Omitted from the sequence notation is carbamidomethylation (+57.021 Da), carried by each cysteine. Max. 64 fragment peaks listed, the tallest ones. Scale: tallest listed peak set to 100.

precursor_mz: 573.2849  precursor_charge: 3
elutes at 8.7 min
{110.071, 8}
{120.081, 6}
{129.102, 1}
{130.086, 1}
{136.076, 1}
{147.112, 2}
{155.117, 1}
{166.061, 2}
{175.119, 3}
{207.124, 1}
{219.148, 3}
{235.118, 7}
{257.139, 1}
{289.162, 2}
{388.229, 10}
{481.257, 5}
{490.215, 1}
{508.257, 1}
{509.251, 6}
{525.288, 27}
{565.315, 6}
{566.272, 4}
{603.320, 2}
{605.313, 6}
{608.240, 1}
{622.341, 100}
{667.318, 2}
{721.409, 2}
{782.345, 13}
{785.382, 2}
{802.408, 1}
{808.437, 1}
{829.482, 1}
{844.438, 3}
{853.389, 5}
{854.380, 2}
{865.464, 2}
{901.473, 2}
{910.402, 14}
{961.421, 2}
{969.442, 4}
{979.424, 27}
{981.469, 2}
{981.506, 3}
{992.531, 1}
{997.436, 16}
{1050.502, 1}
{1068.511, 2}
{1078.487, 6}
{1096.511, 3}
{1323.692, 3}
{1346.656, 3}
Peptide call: [-17.0265]-QLFHGTDAGSVPHVNR
Posterior probability: 99%
Chemical formula: C75H112N24O23
Monoisotopic mass: 1716.8332 Da
Precursor mass error: -0.2 ppm
Bond coverage: 13 of 15
Measured neutral mass: 1716.833 Da
Stretches of unproven order: Q1-F3
Identified fragments: 110.071 imm(H), 120.081 imm(F), 175.119 y1+, 207.124 internal PH-CO, 235.118 internal PH, 289.162 y2+, 388.229 y3+, 481.257 a4+, 490.215 b10-H2O++, 508.257 y4-NH3+, 509.251 b4+, 525.288 y4+, 566.272 b5+, 622.341 y5+, 667.318 b6+, 721.409 y6+, 782.345 b7+, 808.437 y7+, 853.389 b8+, 865.464 y8+, 910.402 b9+, 969.442 a10+, 979.424 b10-H2O+, 997.436 b10+, 1068.511 a11+, 1078.487 b11-H2O+, 1096.511 b11+, 1346.656 y13+

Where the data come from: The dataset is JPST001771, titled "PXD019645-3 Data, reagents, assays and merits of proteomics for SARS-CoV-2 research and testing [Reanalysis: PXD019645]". The study provides deep proteomes of cell line models used in SARS-CoV-2 research (Calu-3, Caco-2, ACE2-transfected A549, Vero E6) and follows proteome changes upon SARS-CoV-2 infection of Vero E6 cells. It also builds spectral libraries for DIA and PRM assays of viral proteins. The sample: material: cells. Protein cleavage by trypsin. Recorded on Orbitrap Fusion Lumos.